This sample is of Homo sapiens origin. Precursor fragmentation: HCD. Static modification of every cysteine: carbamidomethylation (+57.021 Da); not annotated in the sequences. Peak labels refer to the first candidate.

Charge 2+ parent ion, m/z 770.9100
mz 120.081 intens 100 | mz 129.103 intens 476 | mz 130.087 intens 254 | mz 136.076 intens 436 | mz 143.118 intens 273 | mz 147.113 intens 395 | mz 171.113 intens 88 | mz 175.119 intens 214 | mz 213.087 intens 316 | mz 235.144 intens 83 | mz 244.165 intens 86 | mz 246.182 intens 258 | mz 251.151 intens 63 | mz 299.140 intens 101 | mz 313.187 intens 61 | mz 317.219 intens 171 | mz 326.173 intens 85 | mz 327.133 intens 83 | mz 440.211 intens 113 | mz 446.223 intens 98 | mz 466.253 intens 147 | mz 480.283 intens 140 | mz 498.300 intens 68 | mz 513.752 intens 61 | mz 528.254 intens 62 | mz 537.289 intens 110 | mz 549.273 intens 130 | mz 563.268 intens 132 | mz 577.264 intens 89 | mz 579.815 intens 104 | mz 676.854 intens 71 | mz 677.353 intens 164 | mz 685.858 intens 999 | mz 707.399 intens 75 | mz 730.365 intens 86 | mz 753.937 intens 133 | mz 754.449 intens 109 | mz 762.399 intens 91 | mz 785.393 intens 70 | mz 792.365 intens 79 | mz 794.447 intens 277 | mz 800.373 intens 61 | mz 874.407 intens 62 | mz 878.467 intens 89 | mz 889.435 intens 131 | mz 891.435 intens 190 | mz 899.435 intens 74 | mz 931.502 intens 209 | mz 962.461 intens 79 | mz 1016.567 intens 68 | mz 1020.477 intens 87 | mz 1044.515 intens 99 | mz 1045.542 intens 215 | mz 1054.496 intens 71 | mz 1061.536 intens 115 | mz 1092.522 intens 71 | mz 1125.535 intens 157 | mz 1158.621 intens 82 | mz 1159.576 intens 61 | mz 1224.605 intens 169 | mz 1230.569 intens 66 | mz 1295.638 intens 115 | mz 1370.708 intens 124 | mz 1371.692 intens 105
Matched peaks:
m/z 147.113: y1
m/z 246.182: y2
m/z 317.219: y3
m/z 480.283: y4
m/z 794.447: y7
m/z 931.502: y8
m/z 466.253: y8^2
m/z 1045.542: y9
m/z 1158.621: y10
m/z 579.815: y10^2
m/z 1370.708: y12
m/z 685.858: y12^2
m/z 171.113: b2
m/z 962.461: b9
m/z 1061.536: b10
m/z 1224.605: b11
m/z 1295.638: b12
m/z 129.103: y1-H2O
m/z 130.087: y1-NH3
m/z 676.854: y12-H2O^2
m/z 1044.515: b10-NH3
m/z 143.118: a2
m/z 762.399: p-NH3^2
m/z 213.087: internal PD
m/z 326.173: internal LPD
m/z 440.211: internal PDLN
m/z 136.076: Imm-Y
Match: GLPDLNHSQVYAVK
Estimated probability: 0.99
Other contenders: nothing close
Molecular formula: C69H109N19O21
Calculated mass: 1539.8045 Da
Mass error: +0.6 ppm
Intensity explained: 62%
Bonds covered: 10 of 13
Observed mass: 1539.805 Da
Order taken from the database: G1-L2, P3-D4, S8-Q9